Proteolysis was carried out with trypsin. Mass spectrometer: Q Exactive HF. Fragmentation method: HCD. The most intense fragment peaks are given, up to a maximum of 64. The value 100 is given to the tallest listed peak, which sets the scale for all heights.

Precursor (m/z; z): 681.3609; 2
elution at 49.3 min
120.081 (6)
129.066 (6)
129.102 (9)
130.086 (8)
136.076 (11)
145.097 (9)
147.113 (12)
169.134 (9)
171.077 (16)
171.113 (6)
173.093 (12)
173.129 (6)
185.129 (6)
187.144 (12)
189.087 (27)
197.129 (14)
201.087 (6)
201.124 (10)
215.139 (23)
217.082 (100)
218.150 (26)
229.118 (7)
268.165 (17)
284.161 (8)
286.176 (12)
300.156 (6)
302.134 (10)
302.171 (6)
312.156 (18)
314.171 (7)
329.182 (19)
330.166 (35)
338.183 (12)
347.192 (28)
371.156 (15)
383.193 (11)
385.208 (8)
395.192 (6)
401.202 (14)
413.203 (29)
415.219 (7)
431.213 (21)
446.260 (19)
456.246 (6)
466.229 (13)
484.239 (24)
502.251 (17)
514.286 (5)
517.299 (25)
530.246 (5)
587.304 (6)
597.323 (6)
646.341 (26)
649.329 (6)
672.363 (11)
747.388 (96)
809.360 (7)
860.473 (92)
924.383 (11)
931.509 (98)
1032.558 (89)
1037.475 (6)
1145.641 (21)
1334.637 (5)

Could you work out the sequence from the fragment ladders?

Charge 2+ and m/z 681.3609 put the neutral mass of the precursor at 1360.707 Da.

For the y series, read from the C-terminus and start from water plus a proton (19.018):
y1 147.113: +128.095 = K
y2 218.150: +71.037 = A
y3 347.192: +129.042 = E
y4 446.260: +99.068 = V
y5 517.299: +71.039 = A
y6 646.341: +129.042 = E
y7 747.388: +101.047 = T
y8 860.473: +113.085 = L/I
y9 931.509: +71.036 = A
y10 1032.558: +101.049 = T
y11 1145.641: +113.083 = L/I
Interval from the last y ion to the full peptide (MH+): 216.07 = a gap that could be D + T, or E + S

b ladder as read from the N-terminus, with a proton (1.007) as the base:
b2 217.082: +216.075 = a gap that could be D + T, or E + S
b3 330.166: +113.084 = L/I
b4 431.213: +101.047 = T
b5 502.251: +71.038 = A

Sequence with mass gaps: <gap 216.075>LTALTEAVEAK. L is written for L/I.

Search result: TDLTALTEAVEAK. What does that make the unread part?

TD weighs 216.075, for the gap of 216.075.
Peptide mass: 1360.709 Da (calculated).

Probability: 0.99
Matched peaks: 147.113 -> y_1 | 218.150 -> y_2 | 347.192 -> y_3 | 446.260 -> y_4 | 517.299 -> y_5 | 646.341 -> y_6 | 747.388 -> y_7 | 860.473 -> y_8 | 931.509 -> y_9 | 1032.558 -> y_10 | 1145.641 -> y_11 | 217.082 -> b_2 | 330.166 -> b_3 | 431.213 -> b_4 | 502.251 -> b_5 | 129.102 -> y_1-18 | 130.086 -> y_1-17 | 201.124 -> y_2-17 | 329.182 -> y_3-18 | 312.156 -> b_3-18 | 413.203 -> b_4-18 | 484.239 -> b_5-18 | 597.323 -> b_6-18 | 189.087 -> a_2 | 302.171 -> a_3 | 672.363 -> p-18^2 | 145.097 -> internal-TA-28 | 171.113 -> internal-AV | 173.093 -> internal-TA | 185.129 -> internal-AL | 187.144 -> internal-LT-28 | 197.129 -> internal-LT-18 | 201.087 -> internal-EA | 215.139 -> internal-LT | 229.118 -> internal-DL | 268.165 -> internal-LTA-18 | 286.176 -> internal-LTA | 300.156 -> internal-EAV | 302.134 -> internal-TEA | 401.202 -> internal-DLTA | 415.219 -> internal-ALTE